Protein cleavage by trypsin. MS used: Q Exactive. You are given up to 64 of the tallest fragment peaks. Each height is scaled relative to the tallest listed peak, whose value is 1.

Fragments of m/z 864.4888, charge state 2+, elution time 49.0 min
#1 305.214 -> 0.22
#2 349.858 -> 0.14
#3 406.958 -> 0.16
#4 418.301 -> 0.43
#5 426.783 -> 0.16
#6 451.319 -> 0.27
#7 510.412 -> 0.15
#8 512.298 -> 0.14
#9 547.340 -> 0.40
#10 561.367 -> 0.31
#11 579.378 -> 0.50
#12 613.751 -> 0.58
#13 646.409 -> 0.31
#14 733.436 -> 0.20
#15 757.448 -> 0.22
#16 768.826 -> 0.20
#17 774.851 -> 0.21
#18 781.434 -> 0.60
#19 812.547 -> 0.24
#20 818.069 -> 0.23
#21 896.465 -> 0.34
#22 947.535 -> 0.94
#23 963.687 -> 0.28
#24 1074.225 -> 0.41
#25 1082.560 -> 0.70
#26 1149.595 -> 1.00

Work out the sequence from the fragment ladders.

In neutral form, the 2+ precursor at m/z 864.4888 has a mass of 1726.963 Da.

The y ladder begins at 19.018 (water plus a proton) and is read from the C-terminus:
y1 451.319: +432.301 = K(+304.21)
y2 579.378: +128.059 = Q
y4 781.434: +202.056 = a gap that fits D + S (order open)
y5 896.465: +115.031 = D
y ion 1082.560: +186.095 = a gap that fits W, or S + V (order open)
How far from the last y ion to MH+? 645.41 = an unread stretch

b series | from N-terminus | start H+ (1.007):
b1 418.301: +417.294 = L/I with the terminal +304.21
b2 547.340: +129.039 = E
b3 646.409: +99.069 = V
b4 733.436: +87.027 = S
b6 947.535: +214.099 = a gap that fits D + V (order open)
b8 1149.595: +202.060 = a gap that fits A + M, or D + S (order open)
From the last b ion to the whole peptide (MH+ - H2O): 560.36 = a gap that fits K(+304.21) + Q (order open)

Given the precursor mass, the b ion at 733.436 and the y ion at 896.465 break bonds that are 99.08 apart: V

Together the steps give [+304.2071]-LEVSVD[202.060]QK[+304.2071], with each open stretch written as its mass. I and L are not distinguished.

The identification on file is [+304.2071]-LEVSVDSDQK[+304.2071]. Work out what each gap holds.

202.060: SD, 202.059 by calculation
Its calculated mass is 1726.960 Da, and the precursor gives 1726.963.

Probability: 0.99
Labelled peaks:
305.214  tag ion
418.301  b1
451.319  y1
547.340  b2
561.367  y2-H2O
579.378  y2
646.409  b3
733.436  b4
781.434  y4
896.465  y5
947.535  b6
1082.560  y7
1149.595  b8